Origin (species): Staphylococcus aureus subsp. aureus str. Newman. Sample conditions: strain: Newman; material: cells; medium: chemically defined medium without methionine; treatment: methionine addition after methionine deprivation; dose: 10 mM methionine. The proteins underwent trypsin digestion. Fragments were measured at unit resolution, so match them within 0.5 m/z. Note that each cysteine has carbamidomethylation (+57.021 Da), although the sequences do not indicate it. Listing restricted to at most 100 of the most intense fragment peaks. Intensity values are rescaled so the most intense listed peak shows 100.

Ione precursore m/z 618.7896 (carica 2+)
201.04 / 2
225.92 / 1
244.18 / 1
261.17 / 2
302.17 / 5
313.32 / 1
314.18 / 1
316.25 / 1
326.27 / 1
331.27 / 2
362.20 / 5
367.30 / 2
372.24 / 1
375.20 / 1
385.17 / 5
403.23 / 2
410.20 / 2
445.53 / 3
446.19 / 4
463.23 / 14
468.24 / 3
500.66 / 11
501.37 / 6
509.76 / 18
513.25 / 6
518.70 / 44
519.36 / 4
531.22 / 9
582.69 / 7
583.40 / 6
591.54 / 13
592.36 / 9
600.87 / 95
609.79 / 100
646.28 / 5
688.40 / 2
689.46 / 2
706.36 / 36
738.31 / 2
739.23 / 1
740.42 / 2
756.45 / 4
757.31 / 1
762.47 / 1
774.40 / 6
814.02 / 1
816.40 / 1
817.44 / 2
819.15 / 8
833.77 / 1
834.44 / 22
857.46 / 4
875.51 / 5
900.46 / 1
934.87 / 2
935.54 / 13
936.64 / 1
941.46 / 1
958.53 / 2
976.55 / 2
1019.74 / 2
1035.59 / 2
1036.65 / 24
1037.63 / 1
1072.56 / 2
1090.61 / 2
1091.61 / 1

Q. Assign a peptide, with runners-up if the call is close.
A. AETTQDQTTNK (confidence 0.99)

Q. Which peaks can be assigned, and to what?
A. 261.17 (y(2)), 302.17 (b(3)), 362.20 (y(3)), 385.17 (b(4)-H2O), 446.19 (y(4)-NH3), 463.23 (y(4)), 468.24 (y(8) 2+), 509.76 (y(9)-H2O 2+), 513.25 (b(5)-H2O), 518.70 (y(9) 2+), 531.22 (b(5)), 583.40 (y(10) 2+), 591.54 (y(5)), 609.79 (parent-H2O 2+), 646.28 (b(6)), 689.46 (y(6)-NH3), 706.36 (y(6)), 756.45 (b(7)-H2O), 774.40 (b(7)), 817.44 (y(7)-NH3), 834.44 (y(7)), 857.46 (b(8)-H2O), 875.51 (b(8)), 935.54 (y(8)), 936.64 (y(8) isotope), 976.55 (b(9)), 1036.65 (y(9)), 1037.63 (y(9) isotope), 1072.56 (b(10)-H2O), 1090.61 (b(10)), 1091.61 (b(10) isotope)